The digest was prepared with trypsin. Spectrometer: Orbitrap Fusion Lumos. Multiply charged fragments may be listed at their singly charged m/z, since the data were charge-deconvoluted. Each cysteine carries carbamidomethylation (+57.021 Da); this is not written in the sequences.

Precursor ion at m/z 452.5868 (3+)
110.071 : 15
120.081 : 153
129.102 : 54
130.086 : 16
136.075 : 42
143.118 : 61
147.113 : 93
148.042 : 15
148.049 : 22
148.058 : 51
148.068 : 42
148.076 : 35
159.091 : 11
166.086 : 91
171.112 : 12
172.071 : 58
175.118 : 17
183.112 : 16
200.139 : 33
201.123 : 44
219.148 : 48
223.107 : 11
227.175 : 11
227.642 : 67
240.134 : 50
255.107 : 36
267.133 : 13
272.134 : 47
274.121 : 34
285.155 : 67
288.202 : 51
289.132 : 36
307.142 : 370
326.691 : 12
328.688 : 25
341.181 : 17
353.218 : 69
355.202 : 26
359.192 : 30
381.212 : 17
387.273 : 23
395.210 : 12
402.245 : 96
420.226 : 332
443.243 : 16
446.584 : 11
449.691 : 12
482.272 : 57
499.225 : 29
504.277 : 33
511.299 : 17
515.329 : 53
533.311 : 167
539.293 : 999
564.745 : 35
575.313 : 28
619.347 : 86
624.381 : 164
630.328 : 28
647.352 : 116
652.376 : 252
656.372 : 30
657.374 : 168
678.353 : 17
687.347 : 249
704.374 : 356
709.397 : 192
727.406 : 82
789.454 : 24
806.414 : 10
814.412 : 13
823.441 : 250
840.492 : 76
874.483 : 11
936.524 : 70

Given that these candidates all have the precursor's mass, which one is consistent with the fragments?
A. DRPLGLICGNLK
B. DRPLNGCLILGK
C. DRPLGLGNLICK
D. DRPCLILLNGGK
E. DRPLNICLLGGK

DRPLGLGNLICK, labeled C. In terms of matched b and y ions, the counts are 8 for A, 4 for B, 16 for C, 2 for D and 7 for E.

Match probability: 99%
Annotated peaks: 129.102 y1-H2O+; 130.086 y1-NH3+; 143.118 LG-CO internal; 147.113 y1+; 171.112 LG internal; 172.071 GN internal; 227.175 LI internal; 255.107 b2-NH3+; 272.134 b2+; 274.121 IC internal; 285.155 LGN internal; 289.132 y2-H2O+; 307.142 y2+; 326.691 b6++; 355.202 b7++; 420.226 y3+; 446.584 precursor-H2O+++; 482.272 b4+; 511.299 a5+; 533.311 y4+; 539.293 b5+; 624.381 a6+; 630.328 y5-NH3+; 647.352 y5+; 652.376 b6+; 687.347 y6-NH3+; 704.374 y6+; 709.397 b7+; 806.414 b8-NH3+; 823.441 b8+; 874.483 y8+; 936.524 b9+